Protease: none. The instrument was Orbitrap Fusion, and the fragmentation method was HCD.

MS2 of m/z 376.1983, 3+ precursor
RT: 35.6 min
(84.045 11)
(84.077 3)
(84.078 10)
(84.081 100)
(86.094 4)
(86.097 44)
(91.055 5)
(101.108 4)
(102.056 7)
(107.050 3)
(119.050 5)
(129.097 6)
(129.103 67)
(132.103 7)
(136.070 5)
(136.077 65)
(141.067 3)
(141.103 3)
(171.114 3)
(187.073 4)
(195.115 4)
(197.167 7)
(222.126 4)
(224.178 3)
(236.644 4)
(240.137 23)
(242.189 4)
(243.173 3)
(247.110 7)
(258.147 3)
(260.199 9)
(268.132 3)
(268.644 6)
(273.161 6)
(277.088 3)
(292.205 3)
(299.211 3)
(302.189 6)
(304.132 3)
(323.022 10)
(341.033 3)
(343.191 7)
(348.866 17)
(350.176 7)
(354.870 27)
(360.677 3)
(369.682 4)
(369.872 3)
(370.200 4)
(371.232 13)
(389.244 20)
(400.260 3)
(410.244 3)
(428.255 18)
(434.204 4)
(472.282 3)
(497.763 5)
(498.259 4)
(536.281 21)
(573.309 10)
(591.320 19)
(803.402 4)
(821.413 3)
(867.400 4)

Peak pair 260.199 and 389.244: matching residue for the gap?
Here the gap is 129.045, a match for glutamate (E) with its residue mass of 129.043.

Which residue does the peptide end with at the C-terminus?
Leucine or isoleucine (L/I).

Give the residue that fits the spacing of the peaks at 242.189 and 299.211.
It works out to 57.022, which fits glycine (G) (residue mass 57.021).

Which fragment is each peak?
y1 132.10
y2 260.20
y3 389.24
y4 536.28
y4^2 268.64
y5^2 350.18
b2 242.19
b3 299.21
b4 428.26
b5 591.32
b6^2 369.68
b7 867.40
b7^2 434.20
y2-NH3 243.17
y3-H2O 371.23
y4-CH4SO 472.28
y4-CH4SO^2 236.64
y7-CH4SO 821.41
b2-H2O 224.18
b3-H2O^2 141.10
b4-H2O 410.24
b5-H2O 573.31
b6-H2O^2 360.68
b7-CH4SO 803.40
a1 101.11
a4 400.26
parent-CH4SO^3 354.87
parent-H2O^3 370.20
internal-LG 171.11
internal-GE 187.07
internal-EK-H2O 240.14
internal-EK 258.15
internal-M(+15.99)E 277.09
immonium E-H2O 84.05
immonium K-NH3 84.08
immonium L/I 86.10
immonium E 102.06
immonium Y 136.08

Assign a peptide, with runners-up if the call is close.
KLGEYM(+15.99)EKL
Probability: 99%

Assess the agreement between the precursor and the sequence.
The calculated m/z equals 376.1986; accordingly, the error equals -0.8 ppm.